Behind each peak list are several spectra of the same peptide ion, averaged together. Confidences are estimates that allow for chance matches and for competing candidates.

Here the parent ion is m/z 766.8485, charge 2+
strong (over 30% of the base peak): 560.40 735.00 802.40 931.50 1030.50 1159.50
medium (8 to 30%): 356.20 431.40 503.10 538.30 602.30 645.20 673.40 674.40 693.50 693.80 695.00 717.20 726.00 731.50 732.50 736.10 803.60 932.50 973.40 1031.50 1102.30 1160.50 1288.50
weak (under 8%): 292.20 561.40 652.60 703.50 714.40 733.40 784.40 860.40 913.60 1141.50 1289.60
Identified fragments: 931.50 y(7), 560.40 y(4), 1159.50 y(9), 802.40 y(6), 1030.50 y(8), 673.40 y(5), 932.50 y(7) isotope, 431.40 y(3), 602.30 b(5), 1160.50 y(9) isotope, 645.20 y(10) 2+, 693.80 y(11) 2+, 1031.50 y(8) isotope, 731.50 b(6), 1288.50 y(10), 1102.30 b(9), 803.60 y(6) isotope, 503.10 b(4), 356.20 b(3)-H2O, 973.40 b(8), 674.40 y(5) isotope, 913.60 y(7)-H2O, 561.40 y(4) isotope, 860.40 b(7), 1141.50 y(9)-H2O, 703.50 a(6), 714.40 b(6)-NH3, 784.40 y(6)-H2O, 1289.60 y(10) isotope
Best match: M[Oxidation]PEEVEELEQQR (very strong)
Formula: C62H101N17O26S
Monoisotopic mass: 1531.6824 Da
Bonds covered: 9 of 11
From protein: Protein translocase subunit SecA (secA, P10408)

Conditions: Origin (species): Escherichia coli. Spectra were acquired by CID fragmentation. The fragment scans are low resolution (about ±0.5 m/z).